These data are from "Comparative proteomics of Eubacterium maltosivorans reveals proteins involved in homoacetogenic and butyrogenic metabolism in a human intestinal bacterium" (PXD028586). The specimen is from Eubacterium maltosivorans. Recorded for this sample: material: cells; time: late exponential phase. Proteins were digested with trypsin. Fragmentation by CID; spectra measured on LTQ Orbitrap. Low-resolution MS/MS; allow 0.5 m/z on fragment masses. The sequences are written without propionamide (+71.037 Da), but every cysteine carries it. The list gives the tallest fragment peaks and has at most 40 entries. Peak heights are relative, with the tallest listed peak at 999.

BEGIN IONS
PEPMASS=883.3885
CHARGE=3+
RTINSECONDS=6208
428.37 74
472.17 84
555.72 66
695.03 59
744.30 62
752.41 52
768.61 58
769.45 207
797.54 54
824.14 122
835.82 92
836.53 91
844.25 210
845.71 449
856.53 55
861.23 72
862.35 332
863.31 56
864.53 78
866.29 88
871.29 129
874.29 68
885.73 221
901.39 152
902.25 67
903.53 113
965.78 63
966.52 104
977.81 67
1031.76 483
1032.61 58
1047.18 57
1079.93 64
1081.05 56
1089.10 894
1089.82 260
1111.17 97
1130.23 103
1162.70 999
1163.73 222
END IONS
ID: GGPIFDMEDGDM(ox)EIGM(ox)GIHGEPGVR
P(correct): 80%
Could also be: GGPIFDM(ox)EDGDM(ox)EIGMGIHGEPGVR, 5%
From protein: Dihydroxyacetone kinase subunit DhaK (CPZ25_014550, A0A4P9CD33)
Location: 204-228
Protein's organism: Eubacterium maltosivorans
Precursor neutral mass: 2647.144 Da
Peak annotations, taking the likeliest candidate: 428.37 is y4 | 472.17 is b5 | 844.25 is y16 2+ | 845.71 is y23 3+ | 901.39 is y17 2+ | 903.53 is y9-H2O | 1031.76 is y19 2+ | 1089.10 is y20 2+ | 1111.17 is b21 2+ | 1162.70 is y21 2+